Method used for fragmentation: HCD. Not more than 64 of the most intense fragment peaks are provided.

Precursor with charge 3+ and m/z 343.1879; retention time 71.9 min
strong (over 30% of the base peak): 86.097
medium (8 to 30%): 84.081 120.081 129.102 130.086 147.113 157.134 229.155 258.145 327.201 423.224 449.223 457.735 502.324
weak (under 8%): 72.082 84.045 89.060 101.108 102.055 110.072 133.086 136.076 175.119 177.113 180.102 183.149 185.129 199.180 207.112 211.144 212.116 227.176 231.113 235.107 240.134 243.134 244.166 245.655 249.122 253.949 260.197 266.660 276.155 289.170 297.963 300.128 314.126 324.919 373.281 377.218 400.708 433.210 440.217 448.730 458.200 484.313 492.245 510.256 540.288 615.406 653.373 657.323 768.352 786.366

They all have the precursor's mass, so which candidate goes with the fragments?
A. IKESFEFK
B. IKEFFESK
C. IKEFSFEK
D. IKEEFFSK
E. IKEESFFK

Answer C: IKEFSFEK. The b and y ions that match come to 6 for A, 5 for B, 8 for C, 4 for D and 4 for E.

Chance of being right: 0.99
Peak annotations: {"147.11": "y1", "276.16": "y2", "423.22": "y3", "212.12": "y3^2", "510.26": "y4", "657.32": "y5", "786.37": "y6", "457.74": "y7^2", "129.10": "y1-18", "130.09": "y1-17", "258.15": "y2-18", "492.25": "y4-18", "768.35": "y6-18", "448.73": "y7-18^2", "449.22": "y7-17^2", "177.11": "b3-18^2", "207.11": "internal-FS-28", "235.11": "internal-FS", "84.05": "immonium E-18", "84.08": "immonium K-17", "86.10": "immonium L/I", "101.11": "immonium K", "102.06": "immonium E", "120.08": "immonium F"}